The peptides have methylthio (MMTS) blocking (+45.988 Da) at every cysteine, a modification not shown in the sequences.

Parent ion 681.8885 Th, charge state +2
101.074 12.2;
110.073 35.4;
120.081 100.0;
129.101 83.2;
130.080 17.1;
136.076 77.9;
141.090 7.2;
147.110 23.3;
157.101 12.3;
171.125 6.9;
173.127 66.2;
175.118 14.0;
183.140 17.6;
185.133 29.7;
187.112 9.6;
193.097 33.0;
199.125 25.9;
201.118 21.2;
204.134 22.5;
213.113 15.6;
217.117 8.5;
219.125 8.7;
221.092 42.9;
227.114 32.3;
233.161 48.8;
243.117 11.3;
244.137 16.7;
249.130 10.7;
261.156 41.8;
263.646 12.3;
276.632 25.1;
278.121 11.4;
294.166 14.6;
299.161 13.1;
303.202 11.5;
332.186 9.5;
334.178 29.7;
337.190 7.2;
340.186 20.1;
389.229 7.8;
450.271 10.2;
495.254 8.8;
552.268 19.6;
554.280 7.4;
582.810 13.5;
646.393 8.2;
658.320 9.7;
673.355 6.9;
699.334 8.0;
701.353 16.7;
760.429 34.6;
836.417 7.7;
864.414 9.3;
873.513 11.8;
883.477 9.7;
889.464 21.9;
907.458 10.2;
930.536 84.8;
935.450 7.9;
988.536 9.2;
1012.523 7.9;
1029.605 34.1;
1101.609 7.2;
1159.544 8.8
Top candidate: GYLVGINSAILSR (99%)
Modified residues: none
Formula: C61H103N17O18
Precursor error: -3.1 ppm
Share of listed intensity explained: 29%
Cleavages seen: 9 of 12
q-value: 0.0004
Neutral mass: 1361.762 Da
Order taken from the database: G1-Y2, S8-I10
Peaks accounted for: Y immonium at 136.076; y1 at 175.118; a2 at 193.097; b2 at 221.092; y2-H2O at 244.137; b3 at 334.178; y6 at 646.393; y7 at 760.429; y8 at 873.513; y9 at 930.536; b10 at 988.536; y10 at 1029.605; b11 at 1101.609

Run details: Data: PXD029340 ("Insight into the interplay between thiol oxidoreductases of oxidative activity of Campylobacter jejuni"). The sample was prepared from Campylobacter jejuni subsp. jejuni 81116. Conditions of this sample: strain: 81116; genome: CP000814; material: cells; extract: periplasmic proteins (osmotic shock, TCA precipitation); medium: BHI with 5% fetal bovine serum; time: 16-18 h; setting: microaerobic, 37 °C. The digest was prepared with trypsin. Instrument | Q Exactive.